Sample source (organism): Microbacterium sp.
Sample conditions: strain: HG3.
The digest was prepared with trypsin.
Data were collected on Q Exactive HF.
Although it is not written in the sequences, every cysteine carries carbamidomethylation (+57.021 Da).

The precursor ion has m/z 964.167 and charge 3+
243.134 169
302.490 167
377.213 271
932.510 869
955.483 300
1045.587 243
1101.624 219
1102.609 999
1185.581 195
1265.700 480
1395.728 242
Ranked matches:
1. DIDRDNILSAAQALEYGIVDQ[Deamidated]VLTTR | possible, 55%
2. other | possible, 45%
Assigned peaks:
377.21  y(3)
932.51  y(8)
1045.59  y(9)
1102.61  y(10)
955.48  b(8)
243.13  int(LE)